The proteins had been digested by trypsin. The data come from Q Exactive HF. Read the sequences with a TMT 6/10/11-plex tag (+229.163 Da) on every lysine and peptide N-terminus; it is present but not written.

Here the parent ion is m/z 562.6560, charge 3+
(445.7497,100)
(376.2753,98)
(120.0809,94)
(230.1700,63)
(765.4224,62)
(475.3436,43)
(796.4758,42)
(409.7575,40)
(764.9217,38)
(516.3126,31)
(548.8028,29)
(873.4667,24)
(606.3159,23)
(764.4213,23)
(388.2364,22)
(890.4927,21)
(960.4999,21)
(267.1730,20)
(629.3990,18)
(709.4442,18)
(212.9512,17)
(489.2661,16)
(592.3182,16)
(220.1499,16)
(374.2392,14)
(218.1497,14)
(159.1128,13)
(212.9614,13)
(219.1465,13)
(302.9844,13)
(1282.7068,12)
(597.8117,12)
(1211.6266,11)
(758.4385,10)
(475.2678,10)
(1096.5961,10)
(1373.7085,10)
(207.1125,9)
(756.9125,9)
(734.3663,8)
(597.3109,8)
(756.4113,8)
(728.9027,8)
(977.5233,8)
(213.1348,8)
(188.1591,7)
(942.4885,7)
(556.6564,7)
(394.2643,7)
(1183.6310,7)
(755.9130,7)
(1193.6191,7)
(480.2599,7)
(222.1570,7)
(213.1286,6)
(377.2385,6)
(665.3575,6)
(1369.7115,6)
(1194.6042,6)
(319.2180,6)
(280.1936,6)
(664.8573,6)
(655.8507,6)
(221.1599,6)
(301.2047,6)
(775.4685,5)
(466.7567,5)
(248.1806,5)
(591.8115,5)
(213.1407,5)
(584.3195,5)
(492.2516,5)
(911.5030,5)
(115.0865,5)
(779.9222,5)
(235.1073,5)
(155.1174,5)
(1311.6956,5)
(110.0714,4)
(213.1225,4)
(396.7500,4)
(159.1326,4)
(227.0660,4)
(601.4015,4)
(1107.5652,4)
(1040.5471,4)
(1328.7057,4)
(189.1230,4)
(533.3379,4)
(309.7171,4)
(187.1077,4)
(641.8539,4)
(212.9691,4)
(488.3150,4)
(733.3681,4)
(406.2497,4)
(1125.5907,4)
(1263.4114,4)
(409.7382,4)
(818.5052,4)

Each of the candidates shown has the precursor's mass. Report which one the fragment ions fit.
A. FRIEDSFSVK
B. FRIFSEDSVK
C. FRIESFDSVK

Best fit: A
Looking at matched b and y ions, we get 18 for A, 9 for B and 12 for C.

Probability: 99%
Annotated peaks: 376.2753 -> y1 +K, 475.3436 -> y2 +V, 709.4442 -> y4 +FS, 796.4758 -> y5 +S, 911.5030 -> y6 +D, 1040.5471 -> y7 +E, 377.2385 -> b1 +F, 533.3379 -> b2 +R, 267.1730 -> b2²⁺, 775.4685 -> b4 +IE, 388.2364 -> b4²⁺, 890.4927 -> b5 +D, 445.7497 -> b5²⁺, 977.5233 -> b6 +S, 489.2661 -> b6²⁺, 1211.6266 -> b8 +FS, 606.3159 -> b8²⁺, 655.8507 -> b9²⁺ +V, 516.3126 -> b2-NH3, 629.3990 -> b3-NH3, 758.4385 -> b4-NH3, 873.4667 -> b5-NH3, 960.4999 -> b6-NH3, 480.2599 -> b6-H2O²⁺, 1107.5652 -> b7-NH3, 1193.6191 -> b8-H2O, 1194.6042 -> b8-NH3, 597.3109 -> b8-H2O²⁺, 1183.6310 -> a8, 556.6564 -> prec-H2O³⁺, 159.1128 -> int. SV-CO, 187.1077 -> int. SV, 207.1125 -> int. SF-CO, 235.1073 -> int. SF, 120.0809 -> imm F, 230.1700 -> whole tag, 597.8117 -> b8-H2O²⁺+i